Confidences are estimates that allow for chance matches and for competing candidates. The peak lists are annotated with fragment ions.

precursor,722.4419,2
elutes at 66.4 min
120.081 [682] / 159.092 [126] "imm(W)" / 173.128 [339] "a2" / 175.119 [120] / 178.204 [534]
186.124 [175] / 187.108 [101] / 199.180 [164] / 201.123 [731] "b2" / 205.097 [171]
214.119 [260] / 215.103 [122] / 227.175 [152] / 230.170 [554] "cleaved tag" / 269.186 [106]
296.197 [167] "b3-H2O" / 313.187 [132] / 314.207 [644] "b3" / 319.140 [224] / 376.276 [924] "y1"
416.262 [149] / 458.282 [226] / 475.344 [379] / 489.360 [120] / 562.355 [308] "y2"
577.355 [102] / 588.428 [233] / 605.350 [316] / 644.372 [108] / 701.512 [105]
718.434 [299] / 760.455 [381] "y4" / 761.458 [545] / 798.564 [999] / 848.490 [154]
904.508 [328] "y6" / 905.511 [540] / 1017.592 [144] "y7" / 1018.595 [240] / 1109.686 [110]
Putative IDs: {"SLLLIGSPTWK(tmt)": "99%"}
Mods: a TMT 6/10/11-plex tag on K11
Share of listed intensity explained: 38%
Bond coverage: 7 of 10
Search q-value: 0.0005
Organism: Mus musculus
Stretches of unproven order: S1-L2, G6-S7, P8-T9

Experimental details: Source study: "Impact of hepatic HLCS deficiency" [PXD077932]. The sample was taken from Mus musculus. Conditions of this sample: run type: fraction series; material: liver; genotype: Hlcs floxed; time: 24 h fasted; tmt mix: eGFP-injected control and iCre-injected Hlcs liver knockout; fraction: 11. Cleavage enzyme: trypsin. How were the spectra acquired? On Orbitrap Fusion Lumos, using HCD.